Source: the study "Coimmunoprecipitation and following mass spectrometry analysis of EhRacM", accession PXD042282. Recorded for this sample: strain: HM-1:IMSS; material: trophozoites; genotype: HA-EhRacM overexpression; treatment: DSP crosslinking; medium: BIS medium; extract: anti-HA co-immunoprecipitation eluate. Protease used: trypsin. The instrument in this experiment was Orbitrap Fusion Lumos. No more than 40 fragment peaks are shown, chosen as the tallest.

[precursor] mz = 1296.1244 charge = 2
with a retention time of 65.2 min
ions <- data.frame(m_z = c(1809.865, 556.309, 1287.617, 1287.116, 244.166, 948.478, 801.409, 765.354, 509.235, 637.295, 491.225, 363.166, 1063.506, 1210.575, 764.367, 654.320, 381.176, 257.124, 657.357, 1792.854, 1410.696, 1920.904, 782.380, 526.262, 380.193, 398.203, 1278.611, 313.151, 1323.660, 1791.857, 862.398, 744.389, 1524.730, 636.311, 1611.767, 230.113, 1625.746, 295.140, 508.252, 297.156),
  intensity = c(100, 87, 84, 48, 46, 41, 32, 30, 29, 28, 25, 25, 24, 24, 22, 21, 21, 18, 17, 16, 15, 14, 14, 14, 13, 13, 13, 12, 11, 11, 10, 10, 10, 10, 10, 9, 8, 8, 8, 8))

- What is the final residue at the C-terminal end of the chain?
  Lysine, symbol K.

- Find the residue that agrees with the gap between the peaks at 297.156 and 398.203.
  The gap amounts to 101.047; the matching residue is threonine (T) at residue mass 101.048.

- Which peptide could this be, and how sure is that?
  QPATQQQPTSNSLFDFGSTPSQPK - firm

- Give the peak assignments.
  {"1809.87": "y17", "556.31": "y5", "1287.62": "precursor-NH3^2", "1287.12": "precursor-H2O^2", "244.17": "y2", "948.48": "y9", "801.41": "y8", "765.35": "b7-NH3", "509.24": "b5-NH3", "637.30": "b6-NH3", "1063.51": "y10", "1210.58": "y11", "764.37": "b7-H2O", "654.32": "b6", "381.18": "b4-NH3", "257.12": "int. QQ", "657.36": "y6", "1792.85": "y17-NH3", "1410.70": "y13", "1920.90": "y18-NH3", "782.38": "b7", "526.26": "b5", "380.19": "b4-H2O", "398.20": "b4", "313.15": "int. PSQ", "1323.66": "y12", "1791.86": "y17-H2O", "862.40": "b8-NH3", "744.39": "y7", "1524.73": "y14", "636.31": "b6-H2O", "1611.77": "y15", "230.11": "int. TQ", "1625.75": "b15-H2O", "295.14": "int. PSQ-H2O", "508.25": "b5-H2O", "297.16": "b3"}